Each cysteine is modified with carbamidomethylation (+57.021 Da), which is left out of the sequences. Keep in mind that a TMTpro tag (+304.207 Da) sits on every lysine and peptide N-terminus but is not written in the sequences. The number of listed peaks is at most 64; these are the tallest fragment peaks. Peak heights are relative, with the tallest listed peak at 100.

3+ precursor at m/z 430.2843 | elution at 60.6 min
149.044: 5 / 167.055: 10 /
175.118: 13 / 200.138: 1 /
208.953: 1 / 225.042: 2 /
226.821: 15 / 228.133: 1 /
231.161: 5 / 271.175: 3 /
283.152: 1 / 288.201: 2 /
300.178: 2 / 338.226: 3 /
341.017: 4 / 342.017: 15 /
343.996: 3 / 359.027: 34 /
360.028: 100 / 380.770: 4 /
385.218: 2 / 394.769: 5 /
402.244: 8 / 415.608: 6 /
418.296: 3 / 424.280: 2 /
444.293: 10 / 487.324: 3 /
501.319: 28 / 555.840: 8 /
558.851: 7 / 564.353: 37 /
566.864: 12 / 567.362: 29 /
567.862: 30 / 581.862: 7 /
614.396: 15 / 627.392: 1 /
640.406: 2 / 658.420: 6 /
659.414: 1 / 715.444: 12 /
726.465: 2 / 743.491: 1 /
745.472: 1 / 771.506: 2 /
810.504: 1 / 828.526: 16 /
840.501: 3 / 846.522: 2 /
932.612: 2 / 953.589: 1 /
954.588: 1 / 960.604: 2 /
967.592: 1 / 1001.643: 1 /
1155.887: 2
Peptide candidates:
1) RLTLVNLR: confident, 99%
Mods: only the fixed ones
Elemental formula: C51[13C]7H106N16[15N]2O14
Monoisotopic mass: 1287.8311 Da
Precursor mass error: -0.1 ppm
Intensity explained: 19%
Cleavages seen: 7 of 7
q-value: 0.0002
Neutral mass: 1287.831 Da
Order taken from the database: none
Peak labels: 175.118 y1 | 288.201 y2 | 402.244 y3 | 614.396 y5 | 715.444 y6 | 828.526 y7 | 231.161 b1++ | 338.226 b3++ | 394.769 b4++ | 1001.643 b6 | 271.175 y2-NH3 | 385.218 y3-NH3 | 658.420 b3-NH3 | 771.506 b4-NH3 | 424.280 precursor-H2O+++

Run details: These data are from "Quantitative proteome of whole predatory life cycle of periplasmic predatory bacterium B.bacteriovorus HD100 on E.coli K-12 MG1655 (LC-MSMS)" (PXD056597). The sample was taken from Bdellovibrio bacteriovorus HD100. Recorded for this sample: strain: HD100 and K-12 MG1655; material: cell pellet; genotype: wild type; medium: Ca/HEPES buffer. Proteolytic enzyme: trypsin. What were the spectra measured on? Orbitrap Fusion Lumos.